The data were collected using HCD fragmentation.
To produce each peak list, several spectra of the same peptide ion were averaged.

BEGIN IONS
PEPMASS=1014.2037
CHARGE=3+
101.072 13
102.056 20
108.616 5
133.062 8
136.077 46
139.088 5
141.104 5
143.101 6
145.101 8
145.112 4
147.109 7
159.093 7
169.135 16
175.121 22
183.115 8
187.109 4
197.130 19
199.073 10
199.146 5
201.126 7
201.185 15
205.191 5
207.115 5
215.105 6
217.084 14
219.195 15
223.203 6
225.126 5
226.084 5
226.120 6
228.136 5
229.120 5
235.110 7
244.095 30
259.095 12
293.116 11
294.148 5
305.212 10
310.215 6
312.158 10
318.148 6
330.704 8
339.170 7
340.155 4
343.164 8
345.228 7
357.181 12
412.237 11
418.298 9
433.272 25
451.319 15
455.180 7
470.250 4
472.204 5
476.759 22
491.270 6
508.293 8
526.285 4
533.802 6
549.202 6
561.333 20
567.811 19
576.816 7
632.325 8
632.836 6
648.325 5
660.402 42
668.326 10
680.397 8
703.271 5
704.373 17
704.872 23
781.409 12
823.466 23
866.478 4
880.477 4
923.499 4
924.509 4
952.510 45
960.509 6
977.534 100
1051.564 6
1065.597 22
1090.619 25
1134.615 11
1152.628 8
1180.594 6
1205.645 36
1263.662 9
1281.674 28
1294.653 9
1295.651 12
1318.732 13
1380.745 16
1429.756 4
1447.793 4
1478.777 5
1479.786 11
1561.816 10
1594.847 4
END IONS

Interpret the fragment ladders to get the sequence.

In neutral form, the 3+ precursor at m/z 1014.2037 has a mass of 3039.589 Da.

Stepping through the y ions from the C-terminus, beginning from water plus a proton (19.018):
y1 175.121: +156.103 = R
y3 345.228: +170.107 = possibly A + V, or G + L/I
y4 508.293: +163.065 = Y
y? 668.326: +160.033 = possibly C + G
y? 781.409: +113.083 = L/I
y? 880.477: +99.068 = V
y? 977.534: +97.057 = P
y? 1090.619: +113.085 = L/I
y? 1205.645: +115.026 = D
y? 1318.732: +113.087 = L/I
y? 1561.816: +243.084 = possibly D + Q, or E + N, or G + W
Difference between MH+ and the last y ion: 1478.78 = an unresolved gap

For the b series, read from the N-terminus and start from a proton (1.007):
b1 433.272: +432.265 = Q with the terminal +304.21
b2 561.333: +128.061 = Q
b3 660.402: +99.069 = V
b4 823.466: +163.064 = Y
b5 952.510: +129.044 = E
b6 1065.597: +113.087 = L/I
b7 1152.628: +87.031 = S
b8 1281.674: +129.046 = E
b9 1380.745: +99.071 = V
b11 1594.847: +214.102 = possibly D + V

Across the two ladders, b 1380.745 to the complement of y 1561.816: 99.04 = V
Across the two ladders, b 1594.847 to the complement of y 1561.816: 115.06 = D
Across the two ladders, b 1594.847 to the complement of y 1318.732: 128.02 = Q

Reading, N- to C-terminus: (itraq8)-QQVYELSEVVDQLDLPVL[gap 160.033]Y[gap 170.107]R (unresolved stretches are given as masses). Mass does not tell L from I, so L stands for either.

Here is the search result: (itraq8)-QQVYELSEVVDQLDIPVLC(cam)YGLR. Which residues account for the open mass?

Gap 160.033 -> C(cam) (160.031)
Gap 170.107 -> GL (170.106)
The whole peptide comes to 3039.589 Da, against 3039.589 measured.

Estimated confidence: near certain, 99%
Fragment matches:
y1	175.121
y3	345.228
y4	508.293
y5	668.326
y6	781.409
y7	880.477
y8	977.534
y9	1090.619
y10	1205.645
y11	1318.732
y13	1561.816
b1	433.272
b2	561.333
b3	660.402
b4	823.466
b5	952.510
b6	1065.597
b7	1152.628
b8	1281.674
b9	1380.745
b11	1594.847
y4-NH3	491.270
y8-NH3	960.509
y12-NH3	1429.756
b7-H2O	1134.615
b8-H2O	1263.662
a5	924.509
int. PV-CO	169.135
int. LS-H2O	183.115
int. VD-CO	187.109
int. PV	197.130
int. SE-H2O	199.073
int. VV	199.146
int. LS	201.126
int. VD	215.105
int. SE	217.084
int. QV	228.136
int. EV	229.120
int. DQ	244.095
int. YE	293.116
int. IPV	310.215
int. VDQ	343.164
int. DQL	357.181
int. PVLC(cam)	470.250
int. DQLD	472.204
immonium Q	101.072
immonium E	102.056
immonium Y	136.077
tag ion	305.212